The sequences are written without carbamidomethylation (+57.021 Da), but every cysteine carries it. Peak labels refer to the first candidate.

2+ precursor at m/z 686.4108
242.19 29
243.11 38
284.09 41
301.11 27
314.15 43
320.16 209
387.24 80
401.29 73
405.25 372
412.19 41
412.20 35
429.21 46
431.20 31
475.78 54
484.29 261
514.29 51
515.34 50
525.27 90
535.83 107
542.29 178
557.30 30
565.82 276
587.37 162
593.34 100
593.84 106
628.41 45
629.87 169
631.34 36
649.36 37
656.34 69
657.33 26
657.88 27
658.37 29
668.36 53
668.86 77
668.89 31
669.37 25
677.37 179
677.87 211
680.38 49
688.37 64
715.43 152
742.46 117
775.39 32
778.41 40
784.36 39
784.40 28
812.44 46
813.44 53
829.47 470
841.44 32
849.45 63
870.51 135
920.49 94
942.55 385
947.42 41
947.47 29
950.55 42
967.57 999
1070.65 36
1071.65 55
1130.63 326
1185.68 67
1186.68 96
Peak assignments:
m/z 401.29: y3 +LLR
m/z 515.34: y4 +N
m/z 628.41: y5 +I
m/z 742.46: y6 +N
m/z 870.51: y7 +Q
m/z 967.57: y8 +P
m/z 484.29: y8^2
m/z 1130.63: y9 +Y
m/z 565.82: y9^2
m/z 629.87: y10^2 +K
m/z 242.19: b2 +IK
m/z 405.25: b3 +Y
m/z 950.55: y8-NH3
m/z 475.78: y8-NH3^2
m/z 557.30: y9-NH3^2
m/z 387.24: b3-H2O
m/z 243.11: internal QN
m/z 680.38: internal PQNINL
Proposed peptide: IKYPQNINLLR 99%
PTMs: none
Elemental formula: C63H106N18O16
Monoisotopic mass: 1370.8034 Da
Backbone bonds with an ion: 8 of 10
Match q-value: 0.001
Neutral mass: 1370.807 Da

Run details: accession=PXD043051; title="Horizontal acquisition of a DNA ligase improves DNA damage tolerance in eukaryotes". The sample analysed here came from Adineta vaga. Proteolysis: trypsin. Measurements were performed with timsTOF Pro as the instrument.